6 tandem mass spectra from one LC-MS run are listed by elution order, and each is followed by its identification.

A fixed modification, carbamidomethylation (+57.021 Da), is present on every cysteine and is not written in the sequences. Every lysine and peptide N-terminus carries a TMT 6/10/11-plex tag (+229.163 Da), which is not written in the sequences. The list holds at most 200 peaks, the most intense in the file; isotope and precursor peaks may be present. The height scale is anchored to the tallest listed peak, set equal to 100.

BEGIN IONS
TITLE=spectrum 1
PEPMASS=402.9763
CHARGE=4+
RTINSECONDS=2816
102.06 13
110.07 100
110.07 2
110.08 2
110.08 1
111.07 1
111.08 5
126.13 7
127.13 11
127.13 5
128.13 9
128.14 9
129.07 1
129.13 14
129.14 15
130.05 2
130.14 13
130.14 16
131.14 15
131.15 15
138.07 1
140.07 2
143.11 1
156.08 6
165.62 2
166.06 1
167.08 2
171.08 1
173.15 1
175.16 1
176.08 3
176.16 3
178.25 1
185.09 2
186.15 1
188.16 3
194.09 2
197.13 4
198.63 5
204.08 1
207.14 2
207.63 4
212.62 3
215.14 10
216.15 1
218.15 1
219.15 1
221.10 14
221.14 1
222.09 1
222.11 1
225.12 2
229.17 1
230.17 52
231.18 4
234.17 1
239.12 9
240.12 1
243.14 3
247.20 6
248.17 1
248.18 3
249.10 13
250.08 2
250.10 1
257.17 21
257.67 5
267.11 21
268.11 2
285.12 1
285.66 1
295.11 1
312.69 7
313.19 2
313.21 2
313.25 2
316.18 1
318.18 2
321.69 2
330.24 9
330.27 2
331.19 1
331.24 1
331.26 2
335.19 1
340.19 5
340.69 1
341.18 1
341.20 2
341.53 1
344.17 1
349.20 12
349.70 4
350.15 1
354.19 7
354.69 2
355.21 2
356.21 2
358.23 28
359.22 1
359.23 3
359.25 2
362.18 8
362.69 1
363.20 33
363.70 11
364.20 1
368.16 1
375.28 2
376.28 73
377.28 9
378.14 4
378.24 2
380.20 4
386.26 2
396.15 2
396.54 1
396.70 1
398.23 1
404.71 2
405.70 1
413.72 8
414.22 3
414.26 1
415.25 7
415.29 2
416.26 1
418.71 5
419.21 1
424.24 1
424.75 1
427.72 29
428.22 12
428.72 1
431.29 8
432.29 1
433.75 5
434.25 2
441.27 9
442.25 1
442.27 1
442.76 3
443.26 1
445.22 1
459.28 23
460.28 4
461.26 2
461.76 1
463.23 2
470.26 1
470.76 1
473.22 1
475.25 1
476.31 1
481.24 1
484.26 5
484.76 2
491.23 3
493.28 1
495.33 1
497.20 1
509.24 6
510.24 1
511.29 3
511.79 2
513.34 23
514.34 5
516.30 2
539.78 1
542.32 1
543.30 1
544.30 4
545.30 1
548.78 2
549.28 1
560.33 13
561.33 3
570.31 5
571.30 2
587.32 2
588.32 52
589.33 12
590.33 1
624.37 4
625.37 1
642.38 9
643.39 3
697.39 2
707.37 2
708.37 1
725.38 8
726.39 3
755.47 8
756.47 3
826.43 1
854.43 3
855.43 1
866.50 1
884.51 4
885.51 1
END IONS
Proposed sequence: QTEHELEHK (0.99)
Modified residues: only the fixed ones
Elemental formula: C64[13C]8H115N17[15N]2O22
Precursor mass error: +5.4 ppm
Protein's organism: Desulfitobacterium hafniense
Labelled peaks:
| m/z | ion |
|---|---|
| 376.28 | y1+ |
| 513.34 | y2+ |
| 257.17 | y2++ |
| 642.38 | y3+ |
| 321.69 | y3++ |
| 755.47 | y4+ |
| 378.24 | y4++ |
| 884.51 | y5+ |
| 442.76 | y5++ |
| 511.29 | y6++ |
| 358.23 | b1+ |
| 459.28 | b2+ |
| 588.32 | b3+ |
| 725.38 | b4+ |
| 363.20 | b4++ |
| 854.43 | b5+ |
| 427.72 | b5++ |
| 484.26 | b6++ |
| 548.78 | b7++ |
| 359.25 | y1-NH3+ |
| 495.33 | y2-H2O+ |
| 624.37 | y3-H2O+ |
| 312.69 | y3-H2O++ |
| 866.50 | y5-H2O+ |
| 433.75 | y5-H2O++ |
| 441.27 | b2-H2O+ |
| 442.25 | b2-NH3+ |
| 570.31 | b3-H2O+ |
| 571.30 | b3-NH3+ |
| 707.37 | b4-H2O+ |
| 354.19 | b4-H2O++ |
| 418.71 | b5-H2O++ |
| 475.25 | b6-H2O++ |
| 539.78 | b7-H2O++ |
| 330.24 | a1+ |
| 431.29 | a2+ |
| 560.33 | a3+ |
| 697.39 | a4+ |
| 826.43 | a5+ |
| 215.14 | internal-EL-CO |
| 225.12 | internal-EL-H2O |
| 239.12 | internal-EH-CO |
| 243.14 | internal-EL |
| 249.10 | internal-EH-H2O |
| 267.11 | internal-EH |
| 350.15 | internal-TEH-H2O |
| 362.18 | internal-HEL-H2O |
| 368.16 | internal-TEH |
| 378.14 | internal-EHE-H2O |
| 380.20 | internal-HEL |
| 396.15 | internal-EHE |
| 497.20 | internal-TEHE |
| 509.24 | internal-EHEL |
| 102.06 | immonium E |
| 110.07 | immonium H |
| 230.17 | whole tag |
| 126.13 | reporter |
| 127.13 | reporter |
| 127.13 | reporter |
| 128.13 | reporter |
| 128.14 | reporter |
| 129.13 | reporter |
| 129.14 | reporter |
| 130.14 | reporter |
| 130.14 | reporter |
| 131.14 | reporter |
| 131.15 | reporter |
| 216.15 | internal-EL-CO M+1 |
| 231.18 | whole tag M+1 |
| 240.12 | internal-EH-CO M+1 |
| 250.10 | internal-EH-H2O M+1 |
| 257.67 | y2++ M+1 |
| 268.11 | internal-EH M+1 |
| 313.19 | y3-H2O++ M+1 |
| 331.24 | a1+ M+1 |
| 354.69 | b4-H2O++ M+1 |
| 359.23 | b1+ M+1 |
| 363.70 | b4++ M+1 |
| 364.20 | b4++ M+2 |
| 377.28 | y1+ M+1 |
| 419.21 | b5-H2O++ M+1 |
| 428.22 | b5++ M+1 |
| 428.72 | b5++ M+2 |
| 432.29 | a2+ M+1 |
| 434.25 | y5-H2O++ M+1 |
| 442.27 | b2-H2O+ M+1 |
| 443.26 | y5++ M+1 |
| 460.28 | b2+ M+1 |
| 484.76 | b6++ M+1 |
| 510.24 | internal-EHEL M+1 |
| 511.79 | y6++ M+1 |
| 514.34 | y2+ M+1 |
| 549.28 | b7++ M+1 |
| 561.33 | a3+ M+1 |
| 589.33 | b3+ M+1 |
| 590.33 | b3+ M+2 |
| 625.37 | y3-H2O+ M+1 |
| 643.39 | y3+ M+1 |
| 708.37 | b4-H2O+ M+1 |
| 726.39 | b4+ M+1 |
| 756.47 | y4+ M+1 |
| 855.43 | b5+ M+1 |
| 885.51 | y5+ M+1 |

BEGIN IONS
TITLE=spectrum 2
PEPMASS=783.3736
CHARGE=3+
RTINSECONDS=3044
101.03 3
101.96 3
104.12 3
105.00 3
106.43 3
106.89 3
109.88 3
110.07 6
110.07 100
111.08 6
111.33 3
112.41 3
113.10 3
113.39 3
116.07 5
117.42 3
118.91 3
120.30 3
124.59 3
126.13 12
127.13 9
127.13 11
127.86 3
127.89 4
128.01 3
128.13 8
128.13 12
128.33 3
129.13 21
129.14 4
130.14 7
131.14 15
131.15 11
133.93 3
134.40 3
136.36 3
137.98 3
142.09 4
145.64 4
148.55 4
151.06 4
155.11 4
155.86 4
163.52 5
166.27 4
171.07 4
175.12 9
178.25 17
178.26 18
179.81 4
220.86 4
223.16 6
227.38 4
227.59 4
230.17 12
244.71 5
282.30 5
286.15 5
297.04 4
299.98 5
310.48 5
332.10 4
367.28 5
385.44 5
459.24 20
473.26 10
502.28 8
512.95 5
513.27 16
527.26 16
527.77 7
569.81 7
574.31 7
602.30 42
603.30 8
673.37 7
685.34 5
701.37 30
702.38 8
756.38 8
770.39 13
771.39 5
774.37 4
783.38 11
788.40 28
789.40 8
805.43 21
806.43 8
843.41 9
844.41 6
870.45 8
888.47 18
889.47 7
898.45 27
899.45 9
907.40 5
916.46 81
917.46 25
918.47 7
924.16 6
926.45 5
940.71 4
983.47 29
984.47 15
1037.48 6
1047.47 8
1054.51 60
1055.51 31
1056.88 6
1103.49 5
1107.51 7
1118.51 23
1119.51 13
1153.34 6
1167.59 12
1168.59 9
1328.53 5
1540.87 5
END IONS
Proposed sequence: NEEVSQHIAGM(+15.99)SNGM(+15.99)AQQR (0.99)
Modified residues: oxidation on M11 and oxidation on M15
Elemental formula: C90[13C]4H155N30[15N]O35S2
Precursor mass error: +6.0 ppm
Protein's organism: Desulfitobacterium hafniense
Labelled peaks:
| m/z | ion |
|---|---|
| 175.12 | y1+ |
| 502.28 | y4+ |
| 907.40 | y8+ |
| 473.26 | b2+ |
| 602.30 | b3+ |
| 701.37 | b4+ |
| 788.40 | b5+ |
| 916.46 | b6+ |
| 527.26 | b7++ |
| 286.15 | y2-NH3+ |
| 756.38 | y7-CH4SO+ |
| 843.41 | y8-CH4SO+ |
| 1047.47 | y10-CH4SO+ |
| 1118.51 | y11-CH4SO+ |
| 770.39 | b5-H2O+ |
| 898.45 | b6-H2O+ |
| 574.31 | a3+ |
| 673.37 | a4+ |
| 888.47 | a6+ |
| 110.07 | immonium H |
| 230.17 | whole tag |
| 126.13 | reporter |
| 127.13 | reporter |
| 127.13 | reporter |
| 128.13 | reporter |
| 128.13 | reporter |
| 129.13 | reporter |
| 129.14 | reporter |
| 130.14 | reporter |
| 131.14 | reporter |
| 131.15 | reporter |
| 111.08 | immonium H M+1 |
| 527.77 | b7++ M+1 |
| 603.30 | b3+ M+1 |
| 702.38 | b4+ M+1 |
| 771.39 | b5-H2O+ M+1 |
| 789.40 | b5+ M+1 |
| 844.41 | y8-CH4SO+ M+1 |
| 889.47 | a6+ M+1 |
| 899.45 | b6-H2O+ M+1 |
| 917.46 | b6+ M+1 |
| 918.47 | b6+ M+2 |
| 1119.51 | y11-CH4SO+ M+1 |

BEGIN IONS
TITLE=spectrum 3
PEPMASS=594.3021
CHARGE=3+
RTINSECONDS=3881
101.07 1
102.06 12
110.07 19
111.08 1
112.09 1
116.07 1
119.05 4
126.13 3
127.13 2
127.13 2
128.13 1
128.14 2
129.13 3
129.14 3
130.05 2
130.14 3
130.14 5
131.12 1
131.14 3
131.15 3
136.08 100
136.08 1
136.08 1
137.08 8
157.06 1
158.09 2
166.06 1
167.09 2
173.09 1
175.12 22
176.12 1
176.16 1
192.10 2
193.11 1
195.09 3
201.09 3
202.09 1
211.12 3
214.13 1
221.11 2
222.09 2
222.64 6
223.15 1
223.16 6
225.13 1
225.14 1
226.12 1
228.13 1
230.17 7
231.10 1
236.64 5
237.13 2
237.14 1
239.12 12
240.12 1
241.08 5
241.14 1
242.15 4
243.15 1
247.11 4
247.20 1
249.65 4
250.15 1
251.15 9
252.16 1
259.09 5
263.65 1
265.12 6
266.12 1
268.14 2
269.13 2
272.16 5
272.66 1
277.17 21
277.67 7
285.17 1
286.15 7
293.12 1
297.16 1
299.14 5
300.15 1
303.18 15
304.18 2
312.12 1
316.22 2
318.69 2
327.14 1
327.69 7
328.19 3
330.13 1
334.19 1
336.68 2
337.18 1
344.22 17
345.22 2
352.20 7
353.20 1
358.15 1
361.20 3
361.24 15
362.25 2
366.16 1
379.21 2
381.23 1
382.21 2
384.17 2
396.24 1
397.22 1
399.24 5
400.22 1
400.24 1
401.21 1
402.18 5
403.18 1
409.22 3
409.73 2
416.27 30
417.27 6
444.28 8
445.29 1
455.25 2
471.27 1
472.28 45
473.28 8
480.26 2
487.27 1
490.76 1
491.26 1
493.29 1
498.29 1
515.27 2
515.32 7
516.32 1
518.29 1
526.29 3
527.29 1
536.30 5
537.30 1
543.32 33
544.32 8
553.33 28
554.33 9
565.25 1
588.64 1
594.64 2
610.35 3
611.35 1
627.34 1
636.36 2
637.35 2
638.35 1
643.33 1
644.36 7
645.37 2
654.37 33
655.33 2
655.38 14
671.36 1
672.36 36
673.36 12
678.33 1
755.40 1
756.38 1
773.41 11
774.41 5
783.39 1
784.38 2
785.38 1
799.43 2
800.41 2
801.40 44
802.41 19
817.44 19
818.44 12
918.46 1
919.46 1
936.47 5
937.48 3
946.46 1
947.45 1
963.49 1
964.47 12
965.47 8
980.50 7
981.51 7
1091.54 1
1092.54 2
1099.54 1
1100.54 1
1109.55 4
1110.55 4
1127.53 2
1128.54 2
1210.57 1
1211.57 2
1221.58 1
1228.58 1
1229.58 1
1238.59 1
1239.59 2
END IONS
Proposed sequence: NQAEEYYTHLQR (0.99)
Modified residues: only the fixed ones
Elemental formula: C75[13C]4H118N21[15N]O25
Precursor mass error: +5.7 ppm
Protein's organism: Desulfitobacterium hafniense
Labelled peaks:
| m/z | ion |
|---|---|
| 175.12 | y1+ |
| 303.18 | y2+ |
| 416.27 | y3+ |
| 553.33 | y4+ |
| 277.17 | y4++ |
| 654.37 | y5+ |
| 327.69 | y5++ |
| 817.44 | y6+ |
| 409.22 | y6++ |
| 980.50 | y7+ |
| 490.76 | y7++ |
| 1109.55 | y8+ |
| 1238.59 | y9+ |
| 344.22 | b1+ |
| 472.28 | b2+ |
| 543.32 | b3+ |
| 672.36 | b4+ |
| 801.40 | b5+ |
| 964.47 | b6+ |
| 1127.53 | b7+ |
| 1228.58 | b8+ |
| 158.09 | y1-NH3+ |
| 285.17 | y2-H2O+ |
| 286.15 | y2-NH3+ |
| 399.24 | y3-NH3+ |
| 536.30 | y4-NH3+ |
| 636.36 | y5-H2O+ |
| 637.35 | y5-NH3+ |
| 318.69 | y5-H2O++ |
| 799.43 | y6-H2O+ |
| 800.41 | y6-NH3+ |
| 400.22 | y6-H2O++ |
| 963.49 | y7-NH3+ |
| 1091.54 | y8-H2O+ |
| 455.25 | b2-NH3+ |
| 526.29 | b3-NH3+ |
| 655.33 | b4-NH3+ |
| 783.39 | b5-H2O+ |
| 784.38 | b5-NH3+ |
| 946.46 | b6-H2O+ |
| 1210.57 | b8-H2O+ |
| 316.22 | a1+ |
| 444.28 | a2+ |
| 515.32 | a3+ |
| 644.36 | a4+ |
| 773.41 | a5+ |
| 936.47 | a6+ |
| 1099.54 | a7+ |
| 173.09 | internal-AE-CO |
| 201.09 | internal-AE |
| 211.12 | internal-TH-CO |
| 221.11 | internal-TH-H2O |
| 223.16 | internal-HL-CO |
| 231.10 | internal-EE-CO |
| 237.13 | internal-YT-CO |
| 239.12 | internal-TH |
| 241.08 | internal-EE-H2O |
| 242.15 | internal-LQ |
| 247.11 | internal-YT-H2O |
| 251.15 | internal-HL |
| 259.09 | internal-EE |
| 265.12 | internal-YT |
| 293.12 | internal-EY |
| 299.14 | internal-YY-CO |
| 312.12 | internal-AEE-H2O |
| 327.14 | internal-YY |
| 330.13 | internal-AEE |
| 334.19 | internal-THL-H2O |
| 352.20 | internal-THL |
| 379.21 | internal-HLQ |
| 384.17 | internal-YTH-H2O |
| 402.18 | internal-YTH |
| 480.26 | internal-THLQ |
| 515.27 | internal-YTHL |
| 565.25 | internal-YYTH |
| 101.07 | immonium Q |
| 102.06 | immonium E |
| 110.07 | immonium H |
| 112.09 | immonium R-NH3 |
| 136.08 | immonium Y |
| 230.17 | whole tag |
| 126.13 | reporter |
| 127.13 | reporter |
| 127.13 | reporter |
| 128.13 | reporter |
| 128.14 | reporter |
| 129.13 | reporter |
| 129.14 | reporter |
| 130.14 | reporter |
| 130.14 | reporter |
| 131.14 | reporter |
| 131.15 | reporter |
| 111.08 | immonium H M+1 |
| 137.08 | immonium Y M+1 |
| 176.12 | y1+ M+1 |
| 240.12 | internal-TH M+1 |
| 252.16 | internal-HL M+1 |
| 266.12 | internal-YT M+1 |
| 277.67 | y4++ M+1 |
| 300.15 | internal-YY-CO M+1 |
| 304.18 | y2+ M+1 |
| 328.19 | y5++ M+1 |
| 345.22 | b1+ M+1 |
| 353.20 | internal-THL M+1 |
| 400.24 | y3-NH3+ M+1 |
| 403.18 | internal-YTH M+1 |
| 409.73 | y6++ M+1 |
| 417.27 | y3+ M+1 |
| 445.29 | a2+ M+1 |
| 473.28 | b2+ M+1 |
| 491.26 | y7++ M+1 |
| 516.32 | a3+ M+1 |
| 527.29 | b3-NH3+ M+1 |
| 537.30 | y4-NH3+ M+1 |
| 544.32 | b3+ M+1 |
| 554.33 | y4+ M+1 |
| 638.35 | y5-NH3+ M+1 |
| 645.37 | a4+ M+1 |
| 655.38 | y5+ M+1 |
| 673.36 | b4+ M+1 |
| 774.41 | a5+ M+1 |
| 785.38 | b5-NH3+ M+1 |
| 802.41 | b5+ M+1 |
| 818.44 | y6+ M+1 |
| 937.48 | a6+ M+1 |
| 965.47 | b6+ M+1 |
| 981.51 | y7+ M+1 |
| 1092.54 | y8-H2O+ M+1 |
| 1100.54 | a7+ M+1 |
| 1110.55 | y8+ M+1 |
| 1128.54 | b7+ M+1 |
| 1211.57 | b8-H2O+ M+1 |
| 1229.58 | b8+ M+1 |
| 1239.59 | y9+ M+1 |

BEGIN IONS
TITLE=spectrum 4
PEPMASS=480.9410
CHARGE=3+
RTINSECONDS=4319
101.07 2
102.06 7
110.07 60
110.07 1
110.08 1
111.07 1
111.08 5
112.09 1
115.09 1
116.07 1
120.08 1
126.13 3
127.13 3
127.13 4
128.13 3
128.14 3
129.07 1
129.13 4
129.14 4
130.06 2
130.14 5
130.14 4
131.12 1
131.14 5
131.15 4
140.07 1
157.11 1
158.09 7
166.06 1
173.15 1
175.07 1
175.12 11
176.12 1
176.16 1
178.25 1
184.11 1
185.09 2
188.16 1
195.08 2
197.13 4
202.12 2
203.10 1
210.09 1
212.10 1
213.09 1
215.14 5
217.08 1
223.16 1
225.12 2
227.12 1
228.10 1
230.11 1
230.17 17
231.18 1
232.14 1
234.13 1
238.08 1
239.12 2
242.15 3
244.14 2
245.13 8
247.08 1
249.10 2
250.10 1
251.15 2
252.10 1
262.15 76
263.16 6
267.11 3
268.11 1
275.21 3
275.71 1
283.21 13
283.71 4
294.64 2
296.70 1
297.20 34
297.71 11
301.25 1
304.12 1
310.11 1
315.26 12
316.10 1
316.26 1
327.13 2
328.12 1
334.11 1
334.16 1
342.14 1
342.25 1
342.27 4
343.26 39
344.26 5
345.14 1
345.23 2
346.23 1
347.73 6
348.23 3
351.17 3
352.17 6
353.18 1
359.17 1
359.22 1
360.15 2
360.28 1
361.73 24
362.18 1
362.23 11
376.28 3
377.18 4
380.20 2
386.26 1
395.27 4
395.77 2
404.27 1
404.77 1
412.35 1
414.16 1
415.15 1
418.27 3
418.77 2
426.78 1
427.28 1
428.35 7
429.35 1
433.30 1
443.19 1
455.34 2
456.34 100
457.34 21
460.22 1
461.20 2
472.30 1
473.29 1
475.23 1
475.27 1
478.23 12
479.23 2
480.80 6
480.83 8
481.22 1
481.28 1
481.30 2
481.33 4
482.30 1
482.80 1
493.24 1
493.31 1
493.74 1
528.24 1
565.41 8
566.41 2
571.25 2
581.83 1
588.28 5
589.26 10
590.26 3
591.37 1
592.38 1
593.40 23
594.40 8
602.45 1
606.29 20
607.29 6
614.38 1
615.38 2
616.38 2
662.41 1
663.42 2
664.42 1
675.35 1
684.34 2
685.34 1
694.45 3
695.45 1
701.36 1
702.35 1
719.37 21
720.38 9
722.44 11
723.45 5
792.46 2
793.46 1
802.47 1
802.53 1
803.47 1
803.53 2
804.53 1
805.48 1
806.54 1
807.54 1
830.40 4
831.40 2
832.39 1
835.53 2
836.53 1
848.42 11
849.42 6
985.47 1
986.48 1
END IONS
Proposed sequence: ILHELQTDSR (0.99)
Modified residues: only the fixed ones
Elemental formula: C59[13C]4H106N17[15N]O20
Precursor mass error: +5.3 ppm
Protein's organism: Desulfitobacterium hafniense
Labelled peaks:
| m/z | ion |
|---|---|
| 175.12 | y1+ |
| 262.15 | y2+ |
| 377.18 | y3+ |
| 478.23 | y4+ |
| 606.29 | y5+ |
| 719.37 | y6+ |
| 848.42 | y7+ |
| 985.47 | y8+ |
| 493.24 | y8++ |
| 343.26 | b1+ |
| 456.34 | b2+ |
| 593.40 | b3+ |
| 297.20 | b3++ |
| 722.44 | b4+ |
| 361.73 | b4++ |
| 835.53 | b5+ |
| 418.27 | b5++ |
| 157.11 | y1-H2O+ |
| 158.09 | y1-NH3+ |
| 244.14 | y2-H2O+ |
| 245.13 | y2-NH3+ |
| 359.17 | y3-H2O+ |
| 360.15 | y3-NH3+ |
| 460.22 | y4-H2O+ |
| 461.20 | y4-NH3+ |
| 588.28 | y5-H2O+ |
| 589.26 | y5-NH3+ |
| 294.64 | y5-H2O++ |
| 701.36 | y6-H2O+ |
| 702.35 | y6-NH3+ |
| 830.40 | y7-H2O+ |
| 473.29 | b6-H2O++ |
| 315.26 | a1+ |
| 428.35 | a2+ |
| 565.41 | a3+ |
| 694.45 | a4+ |
| 807.54 | a5+ |
| 202.12 | internal-QT-CO |
| 212.10 | internal-QT-H2O |
| 217.08 | internal-TD |
| 223.16 | internal-LH-CO |
| 230.11 | internal-QT |
| 239.12 | internal-HE-CO |
| 242.15 | internal-LQ |
| 249.10 | internal-HE-H2O |
| 251.15 | internal-LH |
| 267.11 | internal-HE |
| 304.12 | internal-TDS |
| 327.13 | internal-QTD-H2O |
| 345.14 | internal-QTD |
| 362.18 | internal-LHE-H2O |
| 380.20 | internal-LHE |
| 101.07 | immonium Q |
| 102.06 | immonium E |
| 110.07 | immonium H |
| 112.09 | immonium R-NH3 |
| 230.17 | whole tag |
| 126.13 | reporter |
| 127.13 | reporter |
| 127.13 | reporter |
| 128.13 | reporter |
| 128.14 | reporter |
| 129.13 | reporter |
| 129.14 | reporter |
| 130.14 | reporter |
| 130.14 | reporter |
| 131.14 | reporter |
| 131.15 | reporter |
| 176.12 | y1+ M+1 |
| 231.18 | whole tag M+1 |
| 263.16 | y2+ M+1 |
| 268.11 | internal-HE M+1 |
| 297.71 | b3++ M+1 |
| 316.26 | a1+ M+1 |
| 344.26 | b1+ M+1 |
| 362.23 | b4++ M+1 |
| 418.77 | b5++ M+1 |
| 429.35 | a2+ M+1 |
| 457.34 | b2+ M+1 |
| 479.23 | y4+ M+1 |
| 493.74 | y8++ M+1 |
| 566.41 | a3+ M+1 |
| 590.26 | y5-NH3+ M+1 |
| 594.40 | b3+ M+1 |
| 607.29 | y5+ M+1 |
| 695.45 | a4+ M+1 |
| 720.38 | y6+ M+1 |
| 723.45 | b4+ M+1 |
| 831.40 | y7-H2O+ M+1 |
| 836.53 | b5+ M+1 |
| 849.42 | y7+ M+1 |
| 986.48 | y8+ M+1 |

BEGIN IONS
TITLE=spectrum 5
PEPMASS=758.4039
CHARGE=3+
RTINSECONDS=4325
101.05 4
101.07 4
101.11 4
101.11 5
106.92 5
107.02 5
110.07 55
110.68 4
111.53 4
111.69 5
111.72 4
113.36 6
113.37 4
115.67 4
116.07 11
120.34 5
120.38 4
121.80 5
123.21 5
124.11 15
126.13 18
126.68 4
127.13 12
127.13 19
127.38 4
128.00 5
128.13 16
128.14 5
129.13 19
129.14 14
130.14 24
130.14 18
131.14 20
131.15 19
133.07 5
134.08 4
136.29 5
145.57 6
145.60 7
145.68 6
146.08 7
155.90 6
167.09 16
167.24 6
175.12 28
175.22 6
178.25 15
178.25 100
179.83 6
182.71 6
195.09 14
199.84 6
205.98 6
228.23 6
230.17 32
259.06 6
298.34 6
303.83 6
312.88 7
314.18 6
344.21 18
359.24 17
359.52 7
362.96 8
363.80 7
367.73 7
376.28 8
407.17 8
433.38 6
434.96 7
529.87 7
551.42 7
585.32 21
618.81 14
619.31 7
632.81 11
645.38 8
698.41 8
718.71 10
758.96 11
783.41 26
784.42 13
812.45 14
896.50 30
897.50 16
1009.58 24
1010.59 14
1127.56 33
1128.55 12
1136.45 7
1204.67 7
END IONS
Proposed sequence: NPSGLNEEGHLITAHDLAR (0.99)
Modified residues: only the fixed ones
Elemental formula: C94[13C]4H158N29[15N]O32
Precursor mass error: +6.0 ppm
Protein's organism: Desulfitobacterium hafniense
Labelled peaks:
| m/z | ion |
|---|---|
| 175.12 | y1+ |
| 359.24 | y3+ |
| 783.41 | y7+ |
| 896.50 | y8+ |
| 1009.58 | y9+ |
| 344.21 | b1+ |
| 585.32 | b4+ |
| 698.41 | b5+ |
| 812.45 | b6+ |
| 1127.56 | b9+ |
| 632.81 | b10++ |
| 110.07 | immonium H |
| 230.17 | whole tag |
| 126.13 | reporter |
| 127.13 | reporter |
| 127.13 | reporter |
| 128.13 | reporter |
| 128.14 | reporter |
| 129.13 | reporter |
| 129.14 | reporter |
| 130.14 | reporter |
| 130.14 | reporter |
| 131.14 | reporter |
| 131.15 | reporter |
| 784.42 | y7+ M+1 |
| 897.50 | y8+ M+1 |
| 1010.59 | y9+ M+1 |
| 1128.55 | b9+ M+1 |

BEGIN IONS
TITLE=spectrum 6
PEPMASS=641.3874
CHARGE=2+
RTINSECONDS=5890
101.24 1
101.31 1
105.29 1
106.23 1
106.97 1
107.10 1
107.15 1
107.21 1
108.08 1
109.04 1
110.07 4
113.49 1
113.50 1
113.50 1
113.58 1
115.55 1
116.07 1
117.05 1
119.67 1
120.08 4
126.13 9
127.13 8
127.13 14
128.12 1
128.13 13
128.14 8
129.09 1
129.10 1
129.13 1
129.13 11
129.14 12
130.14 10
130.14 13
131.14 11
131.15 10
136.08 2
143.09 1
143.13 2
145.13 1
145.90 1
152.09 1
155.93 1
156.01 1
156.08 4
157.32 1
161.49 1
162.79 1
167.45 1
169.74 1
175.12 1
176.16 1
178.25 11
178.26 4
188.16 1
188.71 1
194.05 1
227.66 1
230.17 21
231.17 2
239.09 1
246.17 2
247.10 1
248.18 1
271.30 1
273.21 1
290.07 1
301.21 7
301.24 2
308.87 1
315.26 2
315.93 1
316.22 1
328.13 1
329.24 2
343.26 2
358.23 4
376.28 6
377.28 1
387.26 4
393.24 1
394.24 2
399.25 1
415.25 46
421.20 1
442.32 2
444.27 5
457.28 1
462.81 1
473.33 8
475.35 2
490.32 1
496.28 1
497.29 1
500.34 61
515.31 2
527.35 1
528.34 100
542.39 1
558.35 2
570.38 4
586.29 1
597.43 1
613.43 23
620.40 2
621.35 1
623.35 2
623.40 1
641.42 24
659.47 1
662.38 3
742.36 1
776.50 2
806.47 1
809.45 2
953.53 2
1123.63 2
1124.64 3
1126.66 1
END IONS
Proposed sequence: VDAFFPK (0.90)
Modified residues: only the fixed ones
Elemental formula: C57[13C]8H98N10[15N]2O14
Precursor mass error: +5.3 ppm
Protein's organism: Desulfitobacterium hafniense
Labelled peaks:
| m/z | ion |
|---|---|
| 376.28 | y1+ |
| 473.33 | y2+ |
| 620.40 | y3+ |
| 953.53 | y6+ |
| 329.24 | b1+ |
| 444.27 | b2+ |
| 515.31 | b3+ |
| 662.38 | b4+ |
| 809.45 | b5+ |
| 301.24 | a1+ |
| 120.08 | immonium F |
| 230.17 | whole tag |
| 126.13 | reporter |
| 127.13 | reporter |
| 127.13 | reporter |
| 128.13 | reporter |
| 128.14 | reporter |
| 129.13 | reporter |
| 129.13 | reporter |
| 129.14 | reporter |
| 130.14 | reporter |
| 130.14 | reporter |
| 131.14 | reporter |
| 131.15 | reporter |
| 231.17 | whole tag M+1 |
| 377.28 | y1+ M+1 |

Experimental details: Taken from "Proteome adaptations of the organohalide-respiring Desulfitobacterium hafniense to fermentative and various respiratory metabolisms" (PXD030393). The sample derives from Desulfitobacterium hafniense DCB-2. Desulfitobacterium hafniense strain DCB-2 was grown in six conditions (pyruvate fermentation and five respiratory combinations of electron donors: pyruvate, lactate, H2; and acceptors: fumarate, the organohalide 3-chloro-4-hydroxyphenylacetate) to identify proteins linked to each energy metabolism. Triplicate cultures (18 samples) were split over two TMT10plex sets with a pooled bridge channel, each set fractionated into 12 OFF-Gel fractions. Experimental condition: strain: DCB-2; material: cells; extract: OFF-Gel peptide fraction; fraction: 05. Proteins were proteolysed with trypsin. Note that the data were acquired on Orbitrap Fusion Lumos with HCD fragmentation.